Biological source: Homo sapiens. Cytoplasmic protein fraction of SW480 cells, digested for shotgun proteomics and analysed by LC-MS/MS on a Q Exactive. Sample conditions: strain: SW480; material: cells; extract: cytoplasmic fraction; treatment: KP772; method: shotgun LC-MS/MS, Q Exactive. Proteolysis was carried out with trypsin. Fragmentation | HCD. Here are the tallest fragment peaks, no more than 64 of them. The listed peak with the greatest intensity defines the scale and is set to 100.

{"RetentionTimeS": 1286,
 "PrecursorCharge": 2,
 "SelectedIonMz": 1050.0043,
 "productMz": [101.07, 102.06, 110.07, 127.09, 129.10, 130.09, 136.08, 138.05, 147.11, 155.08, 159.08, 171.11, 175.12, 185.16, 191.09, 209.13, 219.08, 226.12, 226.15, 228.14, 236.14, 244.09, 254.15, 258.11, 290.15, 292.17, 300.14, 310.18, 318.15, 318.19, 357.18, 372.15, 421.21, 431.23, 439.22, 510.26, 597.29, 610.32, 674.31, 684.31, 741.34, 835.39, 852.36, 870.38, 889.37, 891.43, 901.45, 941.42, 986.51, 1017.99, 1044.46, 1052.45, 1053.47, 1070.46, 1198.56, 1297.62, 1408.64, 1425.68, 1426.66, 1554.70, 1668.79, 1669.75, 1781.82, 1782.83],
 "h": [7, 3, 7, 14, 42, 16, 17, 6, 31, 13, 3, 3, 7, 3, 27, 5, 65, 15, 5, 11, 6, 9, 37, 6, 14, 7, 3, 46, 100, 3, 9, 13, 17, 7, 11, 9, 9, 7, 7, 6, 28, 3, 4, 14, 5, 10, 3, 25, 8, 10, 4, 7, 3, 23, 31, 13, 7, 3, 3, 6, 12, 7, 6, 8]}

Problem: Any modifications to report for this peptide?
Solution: Yes, this peptide has oxidation on M1.

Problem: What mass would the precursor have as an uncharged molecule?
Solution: 2097.994 Da; that is (m/z − 1.00728) times 2.

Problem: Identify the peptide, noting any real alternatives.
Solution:
- M[Oxidation]AVLNEQVKEAEGSSAEYK	high

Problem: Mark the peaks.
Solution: {"147.11": "y(1)", "310.18": "y(2)", "439.22": "y(3)", "510.26": "y(4)", "597.29": "y(5)", "684.31": "y(6)", "741.34": "y(7)", "870.38": "y(8)", "941.42": "y(9)", "1070.46": "y(10)", "1198.56": "y(11)", "1297.62": "y(12)", "1425.68": "y(13)", "1668.79": "y(15)", "891.43": "y(16)(2+)", "219.08": "b(2)", "318.15": "b(3)", "431.23": "b(4)", "674.31": "b(6)", "901.45": "b(8)", "129.10": "y(1)-H2O", "130.09": "y(1)-NH3", "292.17": "y(2)-H2O", "421.21": "y(3)-H2O", "852.36": "y(8)-H2O", "1052.45": "y(10)-H2O", "155.08": "b(2)-CH4SO", "254.15": "b(3)-CH4SO", "300.14": "b(3)-H2O", "610.32": "b(6)-CH4SO", "191.09": "a(2)", "290.15": "a(3)", "1017.99": "precursor-CH4SO(2+)", "159.08": "internal SA", "171.11": "internal AV", "228.14": "internal LN", "244.09": "internal NE", "258.11": "internal EQ", "357.18": "internal LNE", "372.15": "internal NEQ", "101.07": "immonium Q", "102.06": "immonium E", "136.08": "immonium Y"}

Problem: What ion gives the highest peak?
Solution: Peak at m/z 318.15, assigned b(3): the first 3 residues (MAV), charge 1+.

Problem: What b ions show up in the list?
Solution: b2, b3, b4, b6 and b8.

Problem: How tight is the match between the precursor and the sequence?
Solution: Theoretical m/z 1050.0017; mass error +2.5 ppm.

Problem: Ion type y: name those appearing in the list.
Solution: y1, y2, y3, y4, y5, y6, y7, y8, y9, y10, y11, y12, y13, y15 and y16.